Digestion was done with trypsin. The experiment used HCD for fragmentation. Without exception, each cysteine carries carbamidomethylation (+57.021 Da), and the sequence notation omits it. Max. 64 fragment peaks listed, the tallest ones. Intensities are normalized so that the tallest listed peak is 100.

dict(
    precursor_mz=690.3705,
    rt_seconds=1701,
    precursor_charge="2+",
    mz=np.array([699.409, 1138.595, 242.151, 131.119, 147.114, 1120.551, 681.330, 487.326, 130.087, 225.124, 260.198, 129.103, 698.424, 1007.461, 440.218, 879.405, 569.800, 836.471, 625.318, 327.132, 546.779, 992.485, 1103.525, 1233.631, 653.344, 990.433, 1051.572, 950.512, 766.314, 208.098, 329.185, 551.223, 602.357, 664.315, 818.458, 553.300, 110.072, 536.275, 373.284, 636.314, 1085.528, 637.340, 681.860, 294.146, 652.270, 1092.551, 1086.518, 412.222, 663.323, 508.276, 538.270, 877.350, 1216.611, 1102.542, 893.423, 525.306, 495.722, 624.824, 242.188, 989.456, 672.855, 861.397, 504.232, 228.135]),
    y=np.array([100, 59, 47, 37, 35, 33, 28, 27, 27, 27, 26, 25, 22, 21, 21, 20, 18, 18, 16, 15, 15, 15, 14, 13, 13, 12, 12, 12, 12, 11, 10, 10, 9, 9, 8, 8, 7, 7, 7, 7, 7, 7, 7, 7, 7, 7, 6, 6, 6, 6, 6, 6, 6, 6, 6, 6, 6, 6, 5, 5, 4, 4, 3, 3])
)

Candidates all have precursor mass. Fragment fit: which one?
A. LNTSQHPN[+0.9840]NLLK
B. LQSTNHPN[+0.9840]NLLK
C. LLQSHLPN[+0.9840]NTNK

Answer: B, LQSTNHPN[+0.9840]NLLK. Count the b and y ions that match: 16 for A, 19 for B and 2 for C.

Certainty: 0.95
Could also be: LQSTNHPNN[+0.9840]LLK, 0.05
Fragment ions for the leading candidate:
immonium H	110.072
y1-H2O	129.103
y1-NH3	130.087
y1	147.114
b2-NH3	225.124
int NL	228.135
b2	242.151
y2-H2O	242.188
y2	260.198
int PN[+0.9840]N	327.132
b3	329.185
y3	373.284
b4-H2O	412.222
int PN[+0.9840]NL	440.218
y4	487.326
b9-NH3++	495.722
b9++	504.232
int PN[+0.9840]NLL	553.300
y10++	569.800
y5	602.357
y11-H2O++	624.824
y11-NH3++	625.318
a6	653.344
b6-H2O	663.323
b6-NH3	664.315
b6	681.330
precursor-NH3++	681.860
y6	699.409
y7	836.471
b8	893.423
y8	950.512
b9-H2O	989.456
b9-NH3	990.433
b9	1007.461
y9	1051.572
a10	1092.551
b10-H2O	1102.542
b10-NH3	1103.525
b10	1120.551
y10	1138.595
b11-NH3	1216.611
b11	1233.631